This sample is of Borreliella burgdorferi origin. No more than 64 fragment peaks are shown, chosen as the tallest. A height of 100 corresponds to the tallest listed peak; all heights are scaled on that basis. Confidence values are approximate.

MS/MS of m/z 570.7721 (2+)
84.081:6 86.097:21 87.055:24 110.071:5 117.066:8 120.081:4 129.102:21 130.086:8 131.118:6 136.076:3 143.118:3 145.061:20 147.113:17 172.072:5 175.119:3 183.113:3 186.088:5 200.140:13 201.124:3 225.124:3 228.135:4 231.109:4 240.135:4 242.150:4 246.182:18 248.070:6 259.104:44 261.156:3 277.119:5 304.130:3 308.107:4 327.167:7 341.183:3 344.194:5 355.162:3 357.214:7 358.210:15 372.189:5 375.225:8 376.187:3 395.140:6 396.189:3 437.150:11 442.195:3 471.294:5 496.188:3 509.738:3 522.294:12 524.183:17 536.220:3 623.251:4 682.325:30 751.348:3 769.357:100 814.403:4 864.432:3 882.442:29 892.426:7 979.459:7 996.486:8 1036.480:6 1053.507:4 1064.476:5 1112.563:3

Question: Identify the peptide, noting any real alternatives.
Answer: SGNLSC[Carbamidomethyl]FEVK
Probability: 0.99
Alternative assignments: none found

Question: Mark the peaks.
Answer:
769.357: y(6)
259.104: b(3)
682.325: y(5)
882.442: y(7)
87.055: immonium N
86.097: immonium L/I
129.102: y(1)-H2O
145.061: b(2)
246.182: y(2)
147.113: y(1)
524.183: int. SC[Carbamidomethyl]FE
200.140: int. NL-CO
522.294: y(4)
437.150: int. C[Carbamidomethyl]FE
996.486: y(8)
375.225: y(3)
130.086: y(1)-NH3
117.066: a(2)
357.214: y(3)-H2O
979.459: y(8)-NH3
248.070: int. SC[Carbamidomethyl]
395.140: int. SC[Carbamidomethyl]F
1036.480: y(9)-NH3
84.081: immonium K-NH3
372.189: b(4)
344.194: a(4)
277.119: int. FE
172.072: int. GN
120.081: immonium F
1053.507: y(9)
308.107: int. C[Carbamidomethyl]F
231.109: a(3)
228.135: int. NL
201.124: int. LS
355.162: b(4)-NH3
183.113: int. LS-H2O
751.348: y(6)-H2O
864.432: y(7)-H2O
442.195: b(5)-NH3
536.220: int. C[Carbamidomethyl]FEV
376.187: int. FEV

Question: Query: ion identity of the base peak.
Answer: m/z 769.357 is identified as y(6), representing the last 6 residues (SCFEVK), charge 1+.

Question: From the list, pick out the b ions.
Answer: b2, b3 and b4.

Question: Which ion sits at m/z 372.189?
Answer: Ion: b(4). m/z: 372.189. Corresponds to the first 4 residues (SGNL), charge 1+.